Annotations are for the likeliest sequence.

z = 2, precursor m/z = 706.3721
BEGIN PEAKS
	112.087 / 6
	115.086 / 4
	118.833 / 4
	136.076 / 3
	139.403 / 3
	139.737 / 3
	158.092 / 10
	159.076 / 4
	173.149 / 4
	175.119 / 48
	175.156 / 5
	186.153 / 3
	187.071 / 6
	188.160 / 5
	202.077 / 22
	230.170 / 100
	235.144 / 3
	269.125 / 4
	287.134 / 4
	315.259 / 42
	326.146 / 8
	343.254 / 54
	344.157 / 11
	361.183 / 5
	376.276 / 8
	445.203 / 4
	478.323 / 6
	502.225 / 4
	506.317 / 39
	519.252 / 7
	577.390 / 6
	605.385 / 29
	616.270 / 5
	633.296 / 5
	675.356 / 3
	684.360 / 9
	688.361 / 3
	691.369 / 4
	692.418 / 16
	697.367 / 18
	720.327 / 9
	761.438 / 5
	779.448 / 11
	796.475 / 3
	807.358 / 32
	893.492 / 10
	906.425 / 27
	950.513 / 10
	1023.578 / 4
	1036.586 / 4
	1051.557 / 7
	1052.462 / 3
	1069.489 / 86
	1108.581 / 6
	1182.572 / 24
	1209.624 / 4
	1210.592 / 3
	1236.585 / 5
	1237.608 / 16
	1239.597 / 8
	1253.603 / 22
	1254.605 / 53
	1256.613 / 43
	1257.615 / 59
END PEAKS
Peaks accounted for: 112.087 [imm R-NH3] | 136.076 [imm Y] | 158.092 [y(1)-NH3] | 159.076 [int(GT)] | 175.119 [y(1)] | 187.071 [int(GE)] | 230.170 [intact tag] | 287.134 [y(2)-NH3] | 315.259 [a(1)] | 343.254 [b(1)] | 344.157 [y(3)-NH3] | 361.183 [y(3)] | 445.203 [y(4)-NH3] | 478.323 [a(2)] | 502.225 [y(5)-NH3] | 506.317 [b(2)] | 519.252 [y(5)] | 577.390 [a(3)] | 605.385 [b(3)] | 616.270 [y(6)-NH3] | 633.296 [y(6)] | 692.418 [b(4)] | 697.367 [prec-H2O++] | 720.327 [y(7)] | 761.438 [b(5)-H2O] | 779.448 [b(5)] | 807.358 [y(8)] | 893.492 [b(6)] | 906.425 [y(9)] | 950.513 [b(7)] | 1051.557 [b(8)] | 1052.462 [y(10)-NH3] | 1069.489 [y(10)] | 1108.581 [b(9)]
Proposed sequence: [+229.1629]-IYVSSNGTGER, 99%
Mods: a TMT 6/10/11-plex tag on the N-terminus
Chemical formula: C57[13C]4H99N16[15N]O21
Calculated monoisotopic mass: 1410.7306 Da
Intensity explained: 65%
Bond coverage: 10 of 10
Protein match: Uncharacterized protein (EU348_20175, A0A411DSN5)
Protein positions: 96-106
Precursor neutral mass: 1410.730 Da
Order not fixed by the main ion series: none

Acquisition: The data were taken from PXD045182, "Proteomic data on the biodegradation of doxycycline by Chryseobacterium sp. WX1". The material is from Chryseobacterium sp. P567. Experimental condition: strain: WX1; material: cells; time: 24 h; medium: doxycycline degradation medium. Proteins were proteolysed with trypsin. Instrument: Orbitrap Exploris 480, HCD.